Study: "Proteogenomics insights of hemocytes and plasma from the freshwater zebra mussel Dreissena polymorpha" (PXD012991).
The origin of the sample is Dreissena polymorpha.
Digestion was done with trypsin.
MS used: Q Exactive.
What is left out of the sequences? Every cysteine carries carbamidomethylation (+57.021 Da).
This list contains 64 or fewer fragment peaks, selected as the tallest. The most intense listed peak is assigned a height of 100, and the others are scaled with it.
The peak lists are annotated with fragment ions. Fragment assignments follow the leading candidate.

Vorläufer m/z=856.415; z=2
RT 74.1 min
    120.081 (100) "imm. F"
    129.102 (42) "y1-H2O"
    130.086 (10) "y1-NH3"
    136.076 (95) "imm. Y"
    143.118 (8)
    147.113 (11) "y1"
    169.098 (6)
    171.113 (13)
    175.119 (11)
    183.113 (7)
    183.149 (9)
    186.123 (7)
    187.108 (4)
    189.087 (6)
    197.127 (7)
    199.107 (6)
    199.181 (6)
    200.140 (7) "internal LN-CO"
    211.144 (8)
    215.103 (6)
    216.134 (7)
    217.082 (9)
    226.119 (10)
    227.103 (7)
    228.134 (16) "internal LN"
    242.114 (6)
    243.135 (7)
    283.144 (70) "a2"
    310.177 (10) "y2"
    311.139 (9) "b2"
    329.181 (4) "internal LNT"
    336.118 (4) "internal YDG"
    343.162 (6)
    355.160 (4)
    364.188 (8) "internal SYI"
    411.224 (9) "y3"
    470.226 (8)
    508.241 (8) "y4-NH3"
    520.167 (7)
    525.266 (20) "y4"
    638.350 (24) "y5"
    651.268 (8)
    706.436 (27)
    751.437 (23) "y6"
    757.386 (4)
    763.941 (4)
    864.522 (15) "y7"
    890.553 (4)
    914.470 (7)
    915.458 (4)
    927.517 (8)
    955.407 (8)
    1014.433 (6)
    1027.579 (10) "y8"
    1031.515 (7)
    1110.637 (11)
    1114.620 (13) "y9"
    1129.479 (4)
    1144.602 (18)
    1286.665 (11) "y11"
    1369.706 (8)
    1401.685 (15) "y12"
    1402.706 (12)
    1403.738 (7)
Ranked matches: {"FYDGDSYIILNTYK": "99%"}
PTMs: none
Monoisotopic mass: 1710.8141 Da
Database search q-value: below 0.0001
Residues whose order the peaks leave open: F1-Y2, G4-D5